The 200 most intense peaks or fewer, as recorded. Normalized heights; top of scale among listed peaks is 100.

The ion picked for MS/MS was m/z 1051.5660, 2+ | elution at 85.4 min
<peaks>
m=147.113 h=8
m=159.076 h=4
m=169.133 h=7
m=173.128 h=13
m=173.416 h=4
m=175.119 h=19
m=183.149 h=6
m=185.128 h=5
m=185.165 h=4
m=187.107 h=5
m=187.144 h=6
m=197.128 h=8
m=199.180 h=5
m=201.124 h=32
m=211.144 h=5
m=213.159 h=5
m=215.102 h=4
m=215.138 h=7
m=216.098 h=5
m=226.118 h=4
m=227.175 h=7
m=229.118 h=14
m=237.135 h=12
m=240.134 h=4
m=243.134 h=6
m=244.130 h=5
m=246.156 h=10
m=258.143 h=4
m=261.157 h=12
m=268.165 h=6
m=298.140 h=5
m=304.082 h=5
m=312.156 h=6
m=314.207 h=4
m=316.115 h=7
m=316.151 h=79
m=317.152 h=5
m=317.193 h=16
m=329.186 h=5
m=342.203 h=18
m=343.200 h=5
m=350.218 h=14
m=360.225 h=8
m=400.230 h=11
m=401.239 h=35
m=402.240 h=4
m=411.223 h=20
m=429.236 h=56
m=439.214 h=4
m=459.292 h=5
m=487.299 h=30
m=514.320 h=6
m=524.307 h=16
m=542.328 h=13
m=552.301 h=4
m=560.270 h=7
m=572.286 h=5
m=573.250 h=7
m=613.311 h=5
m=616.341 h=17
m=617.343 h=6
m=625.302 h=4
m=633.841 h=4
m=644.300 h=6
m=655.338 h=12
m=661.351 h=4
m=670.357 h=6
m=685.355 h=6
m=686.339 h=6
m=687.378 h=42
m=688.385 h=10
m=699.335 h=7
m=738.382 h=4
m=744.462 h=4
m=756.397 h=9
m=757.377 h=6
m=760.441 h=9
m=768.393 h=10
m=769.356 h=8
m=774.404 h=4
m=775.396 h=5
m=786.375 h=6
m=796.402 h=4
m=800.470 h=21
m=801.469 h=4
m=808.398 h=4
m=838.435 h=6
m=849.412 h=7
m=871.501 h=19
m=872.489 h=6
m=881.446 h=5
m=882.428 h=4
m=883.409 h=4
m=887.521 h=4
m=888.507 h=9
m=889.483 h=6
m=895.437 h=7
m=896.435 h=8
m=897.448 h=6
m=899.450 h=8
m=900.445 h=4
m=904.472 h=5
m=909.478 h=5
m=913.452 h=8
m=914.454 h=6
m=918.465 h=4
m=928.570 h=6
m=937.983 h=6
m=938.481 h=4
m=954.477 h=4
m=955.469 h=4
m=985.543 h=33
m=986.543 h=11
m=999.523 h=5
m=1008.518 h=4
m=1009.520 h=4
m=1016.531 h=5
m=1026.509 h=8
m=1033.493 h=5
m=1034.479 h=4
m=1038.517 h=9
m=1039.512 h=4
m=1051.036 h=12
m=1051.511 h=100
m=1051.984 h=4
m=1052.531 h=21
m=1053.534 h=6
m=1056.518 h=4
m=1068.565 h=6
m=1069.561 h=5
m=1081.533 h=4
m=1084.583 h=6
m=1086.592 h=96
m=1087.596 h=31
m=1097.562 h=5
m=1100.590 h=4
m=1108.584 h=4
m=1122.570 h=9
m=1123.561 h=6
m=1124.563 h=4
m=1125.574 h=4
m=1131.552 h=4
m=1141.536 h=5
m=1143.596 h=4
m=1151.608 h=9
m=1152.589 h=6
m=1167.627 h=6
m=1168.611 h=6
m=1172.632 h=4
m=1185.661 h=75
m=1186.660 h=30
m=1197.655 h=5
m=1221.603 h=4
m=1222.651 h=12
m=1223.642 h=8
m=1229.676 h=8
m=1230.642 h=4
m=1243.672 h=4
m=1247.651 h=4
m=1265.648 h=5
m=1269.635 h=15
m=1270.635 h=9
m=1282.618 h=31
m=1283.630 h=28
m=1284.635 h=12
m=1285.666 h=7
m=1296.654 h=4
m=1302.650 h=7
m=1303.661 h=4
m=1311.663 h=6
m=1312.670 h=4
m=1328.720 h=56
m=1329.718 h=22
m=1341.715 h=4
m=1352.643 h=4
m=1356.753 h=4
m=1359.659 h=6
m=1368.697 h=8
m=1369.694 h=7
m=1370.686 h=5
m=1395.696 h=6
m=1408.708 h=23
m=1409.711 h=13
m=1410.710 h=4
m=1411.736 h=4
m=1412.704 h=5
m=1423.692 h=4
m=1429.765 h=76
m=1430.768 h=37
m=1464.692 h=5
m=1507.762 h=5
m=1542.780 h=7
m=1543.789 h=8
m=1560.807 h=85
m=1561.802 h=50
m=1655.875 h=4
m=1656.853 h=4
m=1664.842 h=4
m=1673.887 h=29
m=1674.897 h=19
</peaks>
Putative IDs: {"SIDIIMTE[Methyl]VTNAIAEGLAAR": 0.90}
Modifications: methylation on E8
Molecular formula: C90H156N24O31S
Share of listed intensity explained: 54%
Cleavages seen: 17 of 19
Order not fixed by the main ion series: S1-I2, G16-L17
Peaks accounted for: 173.128 is a2+, 175.119 is y1+, 185.128 is AI internal, 199.180 is II-CO internal, 201.124 is b2+, 215.138 is E[Methyl]V-CO internal, 216.098 is TN internal, 227.175 is II internal, 229.118 is ID internal, 243.134 is E[Methyl]V internal, 246.156 is y2+, 298.140 is b3-H2O+, 316.151 is b3+, 317.152 is b3+ 13C, 317.193 is y3+, 342.203 is IDI internal, 401.239 is a4+, 402.240 is a4+ 13C, 411.223 is b4-H2O+, 429.236 is b4+, 487.299 is y5+, 524.307 is b5-H2O+, 616.341 is y6+, 617.343 is y6+ 13C, 670.357 is y7-NH3+, 687.378 is y7+, 688.385 is y7+ 13C, 756.397 is b7-H2O+, 774.404 is b7+, 800.470 is y8+, 801.469 is y8+ 13C, 871.501 is y9+, 899.450 is b8-H2O+, 985.543 is y10+, 986.543 is y10+ 13C, 1016.531 is b9+, 1086.592 is y11+, 1087.596 is y11+ 13C, 1185.661 is y12+, 1186.660 is y12+ 13C, 1328.720 is y13+, 1329.718 is y13+ 13C, 1429.765 is y14+, 1430.768 is y14+ 13C, 1543.789 is y15-NH3+, 1560.807 is y15+, 1561.802 is y15+ 13C, 1655.875 is y16-H2O+, 1656.853 is y16-NH3+, 1673.887 is y16+, 1674.897 is y16+ 13C

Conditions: The material is from Maribacter sp. MAR_2009_72. Conditions of this sample: strain: MAR_2009_72 (DSM 29384); material: cells; medium: HaHa_100V with 0.3 g/L casamino acids; treatment: galactose; dose: 2 g/L; time: harvest at OD600 0.25. The sample was digested using trypsin. The spectra come from Q Exactive HF, and fragmentation was by HCD.